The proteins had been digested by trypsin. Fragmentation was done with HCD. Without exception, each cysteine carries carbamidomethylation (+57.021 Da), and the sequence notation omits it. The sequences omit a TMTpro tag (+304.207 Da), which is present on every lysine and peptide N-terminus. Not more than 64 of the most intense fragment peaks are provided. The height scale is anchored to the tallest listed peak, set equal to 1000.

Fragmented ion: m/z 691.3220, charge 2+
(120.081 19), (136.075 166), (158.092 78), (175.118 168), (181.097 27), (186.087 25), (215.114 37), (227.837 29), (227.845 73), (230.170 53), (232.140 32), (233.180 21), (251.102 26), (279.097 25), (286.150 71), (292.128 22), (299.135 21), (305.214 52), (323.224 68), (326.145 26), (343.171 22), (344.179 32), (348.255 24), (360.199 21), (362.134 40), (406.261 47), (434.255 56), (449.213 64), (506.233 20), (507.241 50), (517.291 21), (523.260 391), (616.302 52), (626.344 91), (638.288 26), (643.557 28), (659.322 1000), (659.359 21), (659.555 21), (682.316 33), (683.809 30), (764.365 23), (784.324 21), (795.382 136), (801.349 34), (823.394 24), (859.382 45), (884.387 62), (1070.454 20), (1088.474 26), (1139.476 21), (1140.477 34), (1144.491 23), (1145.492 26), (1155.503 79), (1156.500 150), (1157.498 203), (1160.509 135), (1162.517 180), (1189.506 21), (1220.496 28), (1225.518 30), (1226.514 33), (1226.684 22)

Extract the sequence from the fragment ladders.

Precursor m/z = 691.3220, charge = 2+, neutral mass = 1380.629 Da.

y series, reading in from the C-terminus, initial value water plus a proton (19.018):
y1 175.118: +156.100 = R
y2 232.140: +57.022 = G
y3 360.199: +128.059 = Q
y4 523.260: +163.061 = Y
y5 638.288: +115.028 = D
y6 801.349: +163.061 = Y
From the final y ion to the whole peptide (MH+): 580.29 = tentatively E + M(+15.99), after taking off the terminal +304.21, order unknown

Take a proton (1.007) as the start and read the b series from the N-terminus:
b1 434.255: +433.248 = E with the terminal +304.21
b 859.382: +425.127 = an unresolved gap

Given the precursor mass, the b ion at 434.255 and the y ion at 801.349 break bonds that are 147.04 apart: M(+15.99)

EM[Oxidation]YDYQGR, calculated mass 1380.630 Da, is the peptide that was matched.

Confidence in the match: very strong
Peaks accounted for:
175.118	y1 +R
232.140	y2 +G
360.199	y3 +Q
523.260	y4 +Y
638.288	y5 +D
801.349	y6 +Y
434.255	b1 +E
859.382	b4 +M[Oxidation]YD
158.092	y1-NH3
215.114	y2-NH3
343.171	y3-NH3
506.233	y4-NH3
784.324	y6-NH3
884.387	y7-CH4SO
517.291	b2-CH4SO
795.382	b4-CH4SO
1189.506	b7-H2O
406.261	a1
659.322	parent-CH4SO++
682.316	parent-H2O++
136.075	imm Y
305.214	whole tag